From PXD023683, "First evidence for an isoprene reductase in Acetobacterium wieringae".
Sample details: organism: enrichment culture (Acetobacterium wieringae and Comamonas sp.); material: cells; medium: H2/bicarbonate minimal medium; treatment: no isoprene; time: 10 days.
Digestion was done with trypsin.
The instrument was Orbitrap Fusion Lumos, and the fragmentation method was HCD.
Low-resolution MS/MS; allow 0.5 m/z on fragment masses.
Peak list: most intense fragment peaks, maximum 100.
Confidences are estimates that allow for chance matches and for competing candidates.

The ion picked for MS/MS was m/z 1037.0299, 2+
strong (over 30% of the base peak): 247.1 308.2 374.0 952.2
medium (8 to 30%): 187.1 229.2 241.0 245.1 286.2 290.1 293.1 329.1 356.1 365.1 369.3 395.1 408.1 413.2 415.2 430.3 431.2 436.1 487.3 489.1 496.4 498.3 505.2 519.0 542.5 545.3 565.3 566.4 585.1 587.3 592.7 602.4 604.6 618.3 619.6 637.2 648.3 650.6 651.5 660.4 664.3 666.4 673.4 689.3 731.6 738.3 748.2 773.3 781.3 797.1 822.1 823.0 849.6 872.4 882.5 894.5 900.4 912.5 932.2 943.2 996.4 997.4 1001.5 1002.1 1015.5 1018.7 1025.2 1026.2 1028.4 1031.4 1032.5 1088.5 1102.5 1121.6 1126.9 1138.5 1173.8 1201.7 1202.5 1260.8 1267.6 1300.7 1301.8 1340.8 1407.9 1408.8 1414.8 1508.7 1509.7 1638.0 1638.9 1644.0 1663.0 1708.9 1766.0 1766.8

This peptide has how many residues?
20 residues.

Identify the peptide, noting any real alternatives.
  AVHGAETFSDSVVIDDAVIK, probability 99%

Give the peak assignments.
b3-H2O (290.1); b3 (308.2); b4 (365.1); y4 (430.3); b5 (436.1); y5 (545.3); b6 (565.3); y11++ (587.3); b7-H2O (648.3); y6 (660.4); b7 (666.4); y7 (773.3); y8 or a9 (872.4); b9-H2O (882.5); b9 (900.4); y18++ (952.2); b10-H2O (997.4); y19++ (1001.5); b10 (1015.5); precursor-H2O++ (1028.4); b11 (1102.5); y11 (1173.8); b12 (1201.7); b12 isotope (1202.5); y12 (1260.8); b13 (1300.7); b13 isotope (1301.8); y13 (1407.9); y13 isotope (1408.8); y14 (1508.7); y14 isotope (1509.7); y15 (1638.0); y15 isotope (1638.9); y16 (1708.9); y17 (1766.0)

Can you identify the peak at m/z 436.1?
mz=436.1; ion=b5; description=the first 5 residues (AVHGA), charge 1+

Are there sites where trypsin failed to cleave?
Zero.

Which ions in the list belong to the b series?
b3, b4, b5, b6, b7, b9, b10, b11, b12 and b13.

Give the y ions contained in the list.
y4, y5, y6, y7, y11, y12, y13, y14, y15, y16, y17, y18 and y19.